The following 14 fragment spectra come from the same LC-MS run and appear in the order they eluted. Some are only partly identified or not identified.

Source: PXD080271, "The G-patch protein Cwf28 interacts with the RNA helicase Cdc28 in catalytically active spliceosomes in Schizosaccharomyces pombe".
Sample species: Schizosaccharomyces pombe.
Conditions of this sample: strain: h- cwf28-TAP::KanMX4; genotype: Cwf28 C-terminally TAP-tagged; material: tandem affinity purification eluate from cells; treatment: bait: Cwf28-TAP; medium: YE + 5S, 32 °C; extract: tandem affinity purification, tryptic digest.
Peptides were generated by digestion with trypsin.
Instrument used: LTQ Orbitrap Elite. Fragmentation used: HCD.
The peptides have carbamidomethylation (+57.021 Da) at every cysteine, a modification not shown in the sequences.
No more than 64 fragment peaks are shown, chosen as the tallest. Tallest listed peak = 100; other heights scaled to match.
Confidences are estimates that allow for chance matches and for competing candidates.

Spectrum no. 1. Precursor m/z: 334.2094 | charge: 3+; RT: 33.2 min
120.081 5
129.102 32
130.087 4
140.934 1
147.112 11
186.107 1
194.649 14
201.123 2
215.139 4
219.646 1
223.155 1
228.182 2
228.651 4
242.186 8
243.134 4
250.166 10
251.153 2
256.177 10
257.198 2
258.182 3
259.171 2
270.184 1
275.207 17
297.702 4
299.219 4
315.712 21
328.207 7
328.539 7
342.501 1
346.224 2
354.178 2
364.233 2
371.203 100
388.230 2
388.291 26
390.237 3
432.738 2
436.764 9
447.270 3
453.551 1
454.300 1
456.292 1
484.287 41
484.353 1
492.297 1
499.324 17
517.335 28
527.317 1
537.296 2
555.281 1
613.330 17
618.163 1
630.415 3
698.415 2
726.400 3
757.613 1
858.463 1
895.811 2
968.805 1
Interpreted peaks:
- 147.112: y1 +K
- 275.207: y2 +K
- 388.291: y3 +L
- 194.649: y3^2
- 517.335: y4 +E
- 259.171: y4^2
- 630.415: y5 +I
- 315.712: y5^2
- 256.177: b2 +RV
- 371.203: b3 +D
- 186.107: b3^2
- 484.287: b4 +I
- 613.330: b5 +E
- 129.102: y1-18
- 130.087: y1-17
- 257.198: y2-18
- 258.182: y2-17
- 499.324: y4-18
- 250.166: y4-18^2
- 120.081: b2-17^2
- 354.178: b3-17
- 228.182: a2
- 456.292: a4
- 328.207: precursor-18^3
- 215.139: internal IE-28
- 242.186: internal LK
- 243.134: internal IE
- 328.539: precursor-18^3 isotope
Rank 1: RVDIELKK
Chance of being right: 99%
Modifications: none
Protein's organism: Schizosaccharomyces pombe

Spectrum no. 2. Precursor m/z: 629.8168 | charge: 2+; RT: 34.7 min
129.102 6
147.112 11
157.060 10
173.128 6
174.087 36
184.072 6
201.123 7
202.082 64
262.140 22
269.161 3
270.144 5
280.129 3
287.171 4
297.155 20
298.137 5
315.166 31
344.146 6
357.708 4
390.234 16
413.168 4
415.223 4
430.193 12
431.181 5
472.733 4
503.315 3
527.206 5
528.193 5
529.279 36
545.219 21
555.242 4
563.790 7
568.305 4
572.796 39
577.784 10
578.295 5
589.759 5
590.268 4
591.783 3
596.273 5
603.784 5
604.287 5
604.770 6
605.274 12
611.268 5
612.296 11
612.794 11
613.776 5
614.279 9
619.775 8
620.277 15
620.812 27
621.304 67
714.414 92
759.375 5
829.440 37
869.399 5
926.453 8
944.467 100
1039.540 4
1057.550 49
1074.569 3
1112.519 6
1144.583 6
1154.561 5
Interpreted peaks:
- 147.112: y1 +K
- 262.140: y2 +D
- 390.234: y3 +K
- 503.315: y4 +L
- 714.414: y6 +PN
- 357.708: y6^2
- 829.440: y7 +D
- 415.223: y7^2
- 944.467: y8 +D
- 472.733: y8^2
- 1057.550: y9 +L
- 529.279: y9^2
- 1144.583: y10 +S
- 572.796: y10^2
- 202.082: b2 +NS
- 315.166: b3 +L
- 430.193: b4 +D
- 545.219: b5 +D
- 869.399: b8 +PNL
- 1112.519: b10 +KD
- 129.102: y1-18
- 926.453: y8-18
- 1039.540: y9-18
- 563.790: y10-18^2
- 184.072: b2-18
- 297.155: b3-18
- 298.137: b3-17
- 413.168: b4-17
- 527.206: b5-18
- 528.193: b5-17
- 174.087: a2
- 287.171: a3
- 620.812: precursor-18^2
- 621.304: precursor-17^2
- 173.128: internal SL-28
- 201.123: internal SL
- 344.146: internal LDD
- 568.305: internal PNLKD
Rank 1: NSLDDPNLKDK
Chance of being right: 99%
Modifications: none

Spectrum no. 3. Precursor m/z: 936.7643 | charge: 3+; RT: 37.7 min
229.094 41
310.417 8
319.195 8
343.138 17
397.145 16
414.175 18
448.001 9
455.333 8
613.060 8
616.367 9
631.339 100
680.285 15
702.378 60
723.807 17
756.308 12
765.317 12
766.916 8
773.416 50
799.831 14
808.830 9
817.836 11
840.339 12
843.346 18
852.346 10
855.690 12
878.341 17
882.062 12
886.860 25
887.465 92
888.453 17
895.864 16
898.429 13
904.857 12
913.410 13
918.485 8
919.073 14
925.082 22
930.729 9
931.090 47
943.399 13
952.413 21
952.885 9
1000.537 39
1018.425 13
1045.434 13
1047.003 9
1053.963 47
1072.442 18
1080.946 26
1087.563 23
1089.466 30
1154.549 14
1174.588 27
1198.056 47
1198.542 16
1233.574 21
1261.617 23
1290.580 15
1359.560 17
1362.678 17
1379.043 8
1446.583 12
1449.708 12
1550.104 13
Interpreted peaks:
- 319.195: y3 +TAK
- 631.339: y6 +PNT
- 702.378: y7 +A
- 773.416: y8 +A
- 887.465: y9 +N
- 1000.537: y10 +L
- 1087.563: y11 +S
- 1174.588: y12 +S
- 1261.617: y13 +S
- 1362.678: y14 +T
- 1449.708: y15 +S
- 1047.003: y21^2
- 1154.549: y23^2 +NT
- 1198.056: y24^2 +S
- 1233.574: y25^2 +A
- 1290.580: y26^2 +N
- 229.094: b2 +NN
- 343.138: b3 +N
- 414.175: b4 +A
- 1359.560: b13
- 680.285: b13^2
- 1446.583: b14 +S
- 723.807: b14^2
- 817.836: b16^2 +TS
- 1018.425: b20^2
- 1053.963: b21^2 +A
- 1089.466: b22^2 +A
- 397.145: b4-17
- 765.317: b15-18^2
- 808.830: b16-18^2
- 852.346: b17-18^2
- 895.864: b18-18^2
- 952.413: b19-18^2
- 952.885: b19-17^2
- 1045.434: b21-17^2
- 1080.946: b22-17^2
- 931.090: precursor-17^3
Rank 1: NNNASNTFSHSNASTSSSLNAAPNTTAK
Chance of being right: 99%
Modifications: none
Protein's organism: Schizosaccharomyces pombe

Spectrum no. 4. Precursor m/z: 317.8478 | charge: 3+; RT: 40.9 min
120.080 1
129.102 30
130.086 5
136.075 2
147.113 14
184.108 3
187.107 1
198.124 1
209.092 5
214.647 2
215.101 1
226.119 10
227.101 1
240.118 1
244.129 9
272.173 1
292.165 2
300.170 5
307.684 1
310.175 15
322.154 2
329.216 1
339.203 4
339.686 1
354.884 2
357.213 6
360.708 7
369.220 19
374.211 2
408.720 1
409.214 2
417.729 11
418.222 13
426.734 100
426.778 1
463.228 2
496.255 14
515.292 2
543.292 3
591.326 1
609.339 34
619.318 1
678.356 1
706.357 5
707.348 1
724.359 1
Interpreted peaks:
- 147.113: y1 +K
- 310.175: y2 +Y
- 496.255: y3 +W
- 609.339: y4 +L
- 369.220: y5^2 +K
- 426.734: y6^2 +D
- 215.101: b2 +VD
- 129.102: y1-18
- 130.086: y1-17
- 292.165: y2-18
- 240.118: y3-17^2
- 591.326: y4-18
- 360.708: y5-17^2
- 417.729: y6-18^2
- 418.222: y6-17^2
- 187.107: a2
- 244.129: internal DK
- 272.173: internal LW-28
- 300.170: internal LW
- 357.213: internal DKL
- 543.292: internal DKLW
- 136.075: imm(Y)
Rank 1: VDKLWYK
Chance of being right: 99%
Modifications: none
Protein's organism: Schizosaccharomyces pombe

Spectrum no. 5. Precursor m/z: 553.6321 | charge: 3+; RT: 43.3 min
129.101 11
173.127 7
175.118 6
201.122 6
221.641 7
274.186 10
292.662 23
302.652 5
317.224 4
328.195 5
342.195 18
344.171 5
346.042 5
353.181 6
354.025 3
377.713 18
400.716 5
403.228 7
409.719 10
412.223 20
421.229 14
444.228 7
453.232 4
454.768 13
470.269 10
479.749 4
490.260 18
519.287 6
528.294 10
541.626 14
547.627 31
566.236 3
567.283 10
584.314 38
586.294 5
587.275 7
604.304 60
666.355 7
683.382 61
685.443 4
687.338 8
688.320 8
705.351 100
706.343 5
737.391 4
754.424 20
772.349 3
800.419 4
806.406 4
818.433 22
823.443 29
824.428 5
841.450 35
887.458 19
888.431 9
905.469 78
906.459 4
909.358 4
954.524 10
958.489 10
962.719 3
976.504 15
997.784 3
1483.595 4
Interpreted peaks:
- 175.118: y1 +R
- 274.186: y2 +V
- 403.228: y3 +E
- 490.260: y4 +S
- 604.304: y5 +N
- 302.652: y5^2
- 705.351: y6 +T
- 353.181: y6^2
- 818.433: y7 +L
- 409.719: y7^2
- 905.469: y8 +S
- 453.232: y8^2
- 976.504: y9 +A
- 470.269: b4
- 584.314: b5 +N
- 292.662: b5^2
- 683.382: b6 +V
- 342.195: b6^2
- 754.424: b7 +A
- 377.713: b7^2
- 841.450: b8 +S
- 421.229: b8^2
- 954.524: b9 +L
- 528.294: b10^2 +T
- 586.294: y5-18
- 587.275: y5-17
- 687.338: y6-18
- 688.320: y6-17
- 344.171: y6-18^2
- 800.419: y7-18
- 400.716: y7-18^2
- 887.458: y8-18
- 888.431: y8-17
- 444.228: y8-18^2
- 958.489: y9-18
- 479.749: y9-18^2
- 567.283: b5-17
- 666.355: b6-17
- 737.391: b7-17
- 823.443: b8-18
- 824.428: b8-17
- 412.223: b8-18^2
- 519.287: b10-18^2
- 547.627: precursor-18^3
- 173.127: internal SL-28
- 201.122: internal SL
Rank 1: KNNINVASLTNSEVR
Chance of being right: 99%
Modifications: none
Protein's organism: Schizosaccharomyces pombe

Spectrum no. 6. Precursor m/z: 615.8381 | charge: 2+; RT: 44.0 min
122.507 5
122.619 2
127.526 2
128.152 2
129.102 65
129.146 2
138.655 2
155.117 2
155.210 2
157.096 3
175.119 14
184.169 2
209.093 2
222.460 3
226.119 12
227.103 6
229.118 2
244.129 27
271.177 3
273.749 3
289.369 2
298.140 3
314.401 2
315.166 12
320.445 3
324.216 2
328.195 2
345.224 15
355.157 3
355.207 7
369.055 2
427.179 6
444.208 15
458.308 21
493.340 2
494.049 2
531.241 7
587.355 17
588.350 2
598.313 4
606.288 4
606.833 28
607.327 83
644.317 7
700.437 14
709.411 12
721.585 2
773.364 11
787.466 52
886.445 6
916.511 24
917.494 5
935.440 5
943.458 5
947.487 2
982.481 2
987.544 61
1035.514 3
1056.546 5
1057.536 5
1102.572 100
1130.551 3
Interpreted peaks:
- 175.119: y1 +R
- 345.224: y3 +GI
- 458.308: y4 +I
- 587.355: y5 +E
- 700.437: y6 +L
- 787.466: y7 +S
- 916.511: y8 +E
- 987.544: y9 +A
- 1102.572: y10 +D
- 244.129: b2 +KD
- 315.166: b3 +A
- 444.208: b4 +E
- 531.241: b5 +S
- 644.317: b6 +L
- 773.364: b7 +E
- 886.445: b8 +I
- 943.458: b9 +G
- 1056.546: b10 +I
- 271.177: y2-17
- 328.195: y3-17
- 226.119: b2-18
- 227.103: b2-17
- 298.140: b3-17
- 427.179: b4-17
- 606.833: precursor-18^2
- 607.327: precursor-17^2
Rank 1: KDAESLEIGIR
Chance of being right: 99%
Modifications: none
Protein's organism: Schizosaccharomyces pombe

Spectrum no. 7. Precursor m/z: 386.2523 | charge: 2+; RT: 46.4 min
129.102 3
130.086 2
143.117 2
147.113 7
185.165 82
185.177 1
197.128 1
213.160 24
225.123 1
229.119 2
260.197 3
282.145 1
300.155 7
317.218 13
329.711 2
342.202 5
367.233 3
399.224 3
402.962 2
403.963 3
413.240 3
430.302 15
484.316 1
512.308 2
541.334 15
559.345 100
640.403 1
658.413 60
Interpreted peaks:
- 147.113: y1 +K
- 260.197: y2 +I
- 317.218: y3 +G
- 430.302: y4 +I
- 559.345: y5 +E
- 658.413: y6 +V
- 329.711: y6^2
- 213.160: b2 +LV
- 342.202: b3 +E
- 512.308: b5 +IG
- 129.102: y1-18
- 130.086: y1-17
- 541.334: y5-18
- 640.403: y6-18
- 185.165: a2
- 484.316: a5
- 229.119: internal VE
- 282.145: internal EIG-18
- 300.155: internal EIG
- 399.224: internal VEIG
- 413.240: internal EIGI
Rank 1: LVEIGIK
Chance of being right: 99%
Modifications: none
Protein's organism: Schizosaccharomyces pombe

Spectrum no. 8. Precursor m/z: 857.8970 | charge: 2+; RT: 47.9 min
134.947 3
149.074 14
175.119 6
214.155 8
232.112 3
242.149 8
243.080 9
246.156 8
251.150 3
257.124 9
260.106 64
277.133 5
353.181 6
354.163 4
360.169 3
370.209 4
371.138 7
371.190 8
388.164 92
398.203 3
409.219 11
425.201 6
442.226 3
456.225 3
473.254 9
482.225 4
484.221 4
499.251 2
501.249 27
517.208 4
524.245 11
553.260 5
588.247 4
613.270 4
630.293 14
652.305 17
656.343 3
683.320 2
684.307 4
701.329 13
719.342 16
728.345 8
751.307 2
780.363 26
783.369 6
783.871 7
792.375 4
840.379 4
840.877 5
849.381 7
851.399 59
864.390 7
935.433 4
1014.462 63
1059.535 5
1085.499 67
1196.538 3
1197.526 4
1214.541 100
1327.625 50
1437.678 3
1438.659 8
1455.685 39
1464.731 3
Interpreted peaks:
- 175.119: y1 +R
- 246.156: y2 +A
- 409.219: y3 +Y
- 524.245: y4 +D
- 652.305: y5 +Q
- 780.363: y6 +Q
- 851.399: y7 +A
- 1014.462: y8 +Y
- 1085.499: y9 +A
- 1214.541: y10 +E
- 1327.625: y11 +I
- 1455.685: y12 +Q
- 728.345: y12^2
- 792.375: y13^2 +Q
- 260.106: b2 +MQ
- 388.164: b3 +Q
- 501.249: b4 +I
- 630.293: b5 +E
- 701.329: b6 +A
- 864.390: b7 +Y
- 935.433: b8 +A
- 1196.538: y10-18
- 1197.526: y10-17
- 1437.678: y12-18
- 1438.659: y12-17
- 719.342: y12-18^2
- 783.369: y13-18^2
- 243.080: b2-17
- 371.138: b3-17
- 484.221: b4-17
- 613.270: b5-17
- 683.320: b6-18
- 684.307: b6-17
- 232.112: a2
- 360.169: a3
- 473.254: a4
- 849.381: precursor-17^2
- 214.155: internal QI-28
- 242.149: internal QI
- 257.124: internal QQ
- 353.181: internal QIE-18
- 370.209: internal QQI
- 371.190: internal QIE
- 442.226: internal QIEA
- 499.251: internal QQIE
- 783.871: y13-18^2 isotope
Rank 1: MQQIEAYAQQDYAR
Chance of being right: 99%
Modifications: none
Protein's organism: Schizosaccharomyces pombe

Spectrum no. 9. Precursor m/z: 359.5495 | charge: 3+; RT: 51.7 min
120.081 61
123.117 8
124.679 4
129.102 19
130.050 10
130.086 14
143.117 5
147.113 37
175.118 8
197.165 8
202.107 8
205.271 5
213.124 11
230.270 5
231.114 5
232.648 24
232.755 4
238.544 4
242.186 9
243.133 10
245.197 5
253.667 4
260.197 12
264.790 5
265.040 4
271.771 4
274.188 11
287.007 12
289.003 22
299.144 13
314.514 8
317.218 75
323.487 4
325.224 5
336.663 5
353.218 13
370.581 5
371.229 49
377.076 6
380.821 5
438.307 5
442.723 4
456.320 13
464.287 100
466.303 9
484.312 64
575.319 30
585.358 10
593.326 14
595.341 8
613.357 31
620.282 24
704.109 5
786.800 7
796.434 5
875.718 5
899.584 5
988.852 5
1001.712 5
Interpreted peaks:
- 147.113: y1 +K
- 260.197: y2 +L
- 317.218: y3 +G
- 464.287: y4 +F
- 232.648: y4^2
- 593.326: y5 +E
- 242.186: b2 +KL
- 371.229: b3 +E
- 484.312: b4 +L
- 613.357: b5 +E
- 129.102: y1-18
- 130.086: y1-17
- 575.319: y5-18
- 353.218: b3-18
- 466.303: b4-18
- 595.341: b5-18
- 456.320: a4
- 585.358: a5
- 243.133: internal LE
- 120.081: imm(F)
Rank 1: KLELEFGLK
Chance of being right: 99%
Modifications: none
Protein's organism: Schizosaccharomyces pombe

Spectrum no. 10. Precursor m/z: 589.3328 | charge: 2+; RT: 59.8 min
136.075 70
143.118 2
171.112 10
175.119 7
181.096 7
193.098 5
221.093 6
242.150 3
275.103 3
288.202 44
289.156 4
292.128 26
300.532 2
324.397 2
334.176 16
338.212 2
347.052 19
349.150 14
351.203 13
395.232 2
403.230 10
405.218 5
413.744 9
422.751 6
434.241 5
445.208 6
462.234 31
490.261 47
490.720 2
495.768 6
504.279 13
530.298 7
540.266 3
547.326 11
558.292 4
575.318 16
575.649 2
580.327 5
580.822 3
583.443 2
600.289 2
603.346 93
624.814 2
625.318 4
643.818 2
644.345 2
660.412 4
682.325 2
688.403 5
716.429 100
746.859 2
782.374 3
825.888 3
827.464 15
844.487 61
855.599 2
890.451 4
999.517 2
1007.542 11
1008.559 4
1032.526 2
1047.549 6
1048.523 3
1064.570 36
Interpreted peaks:
- 175.119: y1 +R
- 288.202: y2 +L
- 403.230: y3 +D
- 490.261: y4 +S
- 603.346: y5 +L
- 716.429: y6 +L
- 844.487: y7 +Q
- 422.751: y7^2
- 1007.542: y8 +Y
- 504.279: y8^2
- 1064.570: y9 +G
- 171.112: b2 +LG
- 334.176: b3 +Y
- 462.234: b4 +Q
- 575.318: b5 +L
- 688.403: b6 +L
- 827.464: y7-17
- 413.744: y7-18^2
- 495.768: y8-17^2
- 1047.549: y9-17
- 445.208: b4-17
- 558.292: b5-17
- 143.118: a2
- 434.241: a4
- 547.326: a5
- 660.412: a6
- 580.327: precursor-18^2
- 580.822: precursor-17^2
- 193.098: internal GY-28
- 221.093: internal GY
- 242.150: internal QL
- 292.128: internal YQ
- 349.150: internal GYQ
- 136.075: imm(Y)
Rank 1: LGYQLLSDLR
Chance of being right: 99%
Modifications: none
Protein's organism: Schizosaccharomyces pombe

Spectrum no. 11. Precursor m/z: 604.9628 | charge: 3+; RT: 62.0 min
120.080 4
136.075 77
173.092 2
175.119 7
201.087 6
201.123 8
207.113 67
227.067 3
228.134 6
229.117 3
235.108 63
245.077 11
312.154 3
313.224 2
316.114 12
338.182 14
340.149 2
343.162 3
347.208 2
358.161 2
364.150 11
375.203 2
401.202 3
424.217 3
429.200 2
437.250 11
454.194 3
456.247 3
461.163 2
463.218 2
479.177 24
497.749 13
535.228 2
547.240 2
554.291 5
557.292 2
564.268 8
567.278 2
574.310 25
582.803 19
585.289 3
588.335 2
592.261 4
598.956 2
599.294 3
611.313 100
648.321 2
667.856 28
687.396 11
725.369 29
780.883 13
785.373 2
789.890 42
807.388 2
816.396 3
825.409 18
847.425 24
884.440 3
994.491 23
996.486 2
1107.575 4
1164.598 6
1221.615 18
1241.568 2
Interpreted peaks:
- 175.119: y1 +R
- 338.182: y2 +Y
- 437.250: y3 +V
- 574.310: y4 +H
- 687.396: y5 +I
- 847.425: y6 +C
- 424.217: y6^2
- 994.491: y7 +F
- 497.749: y7^2
- 1107.575: y8 +L
- 554.291: y8^2
- 1164.598: y9 +G
- 582.803: y9^2
- 1221.615: y10 +G
- 611.313: y10^2
- 667.856: y11^2 +I
- 725.369: y12^2 +D
- 789.890: y13^2 +E
- 825.409: y14^2 +A
- 235.108: b2 +YA
- 364.150: b3 +E
- 479.177: b4 +D
- 592.261: b5 +I
- 780.883: y13-18^2
- 816.396: y14-18^2
- 461.163: b4-18
- 207.113: a2
- 564.268: a5
- 598.956: precursor-18^3
- 173.092: internal AE-28
- 201.087: internal AE
- 201.123: internal DI-28
- 227.067: internal ED-18
- 228.134: internal IGG
- 229.117: internal DI
- 245.077: internal ED
- 316.114: internal AED
- 340.149: internal EDI-18
- 343.162: internal DIGG
- 358.161: internal EDI
- 375.203: internal GGLF
- 429.200: internal AEDI
- 120.080: imm(F)
- 136.075: imm(Y)
- 599.294: precursor-18^3 isotope
Rank 1: YAEDIGGLFCIHVYR
Chance of being right: 99%
Modifications: only the fixed ones
Protein's organism: Schizosaccharomyces pombe

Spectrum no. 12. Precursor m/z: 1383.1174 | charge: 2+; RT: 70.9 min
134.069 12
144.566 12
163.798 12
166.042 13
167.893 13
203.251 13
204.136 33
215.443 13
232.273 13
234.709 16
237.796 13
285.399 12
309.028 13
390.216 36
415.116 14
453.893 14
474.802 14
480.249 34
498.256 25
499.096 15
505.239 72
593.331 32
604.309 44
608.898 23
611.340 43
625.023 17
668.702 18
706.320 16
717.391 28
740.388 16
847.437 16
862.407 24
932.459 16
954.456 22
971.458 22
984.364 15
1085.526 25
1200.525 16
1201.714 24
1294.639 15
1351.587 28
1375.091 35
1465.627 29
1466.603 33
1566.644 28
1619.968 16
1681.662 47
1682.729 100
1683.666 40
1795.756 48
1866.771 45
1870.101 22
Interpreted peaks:
- 204.136: y2 +GK
- 390.216: y3 +W
- 505.239: y4 +D
- 604.309: y5 +V
- 717.391: y6 +L
- 1465.627: y12
- 1566.644: y13 +T
- 498.256: b5
- 611.340: b6 +I
- 740.388: b7 +E
- 971.458: b9 +CA
- 480.249: b5-18
- 593.331: b6-18
Rank 1: EGPTLIECAIDTDDCTQELVDWGK
Chance of being right: 90%
Modifications: only the fixed ones
Protein's organism: Schizosaccharomyces pombe

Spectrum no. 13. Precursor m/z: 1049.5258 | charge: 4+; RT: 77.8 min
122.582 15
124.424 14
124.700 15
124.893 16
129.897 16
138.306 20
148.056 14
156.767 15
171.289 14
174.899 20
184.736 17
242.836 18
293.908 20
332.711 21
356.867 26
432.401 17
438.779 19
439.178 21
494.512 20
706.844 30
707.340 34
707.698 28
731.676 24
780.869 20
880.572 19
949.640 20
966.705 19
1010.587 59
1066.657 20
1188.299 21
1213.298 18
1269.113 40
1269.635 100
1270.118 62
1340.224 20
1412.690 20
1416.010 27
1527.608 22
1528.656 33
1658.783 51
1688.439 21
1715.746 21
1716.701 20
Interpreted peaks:
- 1010.587: y9
- 1412.690: b13
- 706.844: b13^2
- 707.340: b13^2 isotope
Rank 1: SVALSEYHQPSNVFVPPEDPDLPAFFWDPIINPITSR
Chance of being right: 60%
Could also be: other (prob. 40%)

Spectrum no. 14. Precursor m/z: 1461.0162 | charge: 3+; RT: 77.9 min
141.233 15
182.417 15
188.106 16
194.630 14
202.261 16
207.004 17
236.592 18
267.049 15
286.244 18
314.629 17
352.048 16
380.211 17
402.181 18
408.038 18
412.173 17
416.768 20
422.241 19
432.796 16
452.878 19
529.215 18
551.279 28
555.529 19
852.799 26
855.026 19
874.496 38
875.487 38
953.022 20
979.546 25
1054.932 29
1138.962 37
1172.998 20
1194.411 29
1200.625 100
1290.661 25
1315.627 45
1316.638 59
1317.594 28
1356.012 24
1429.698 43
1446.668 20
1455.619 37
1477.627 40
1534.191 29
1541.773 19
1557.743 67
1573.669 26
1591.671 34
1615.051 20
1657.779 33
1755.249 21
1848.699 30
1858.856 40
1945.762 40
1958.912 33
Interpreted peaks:
- 422.241: y3 +QFK
- 551.279: y4 +E
- 874.496: y7 +PLI
- 1200.625: y10 +PND
- 1315.627: y11 +D
- 1557.743: y13 +EL
- 1858.856: y16 +DSV
- 1054.932: b19^2
- 1316.638: y11 isotope
Rank 1: SNGNFYDTNKTDSVDGMVYTTIVDSVELDPNDPLIEQFK
Chance of being right: 60%
Could also be: other (prob. 40%)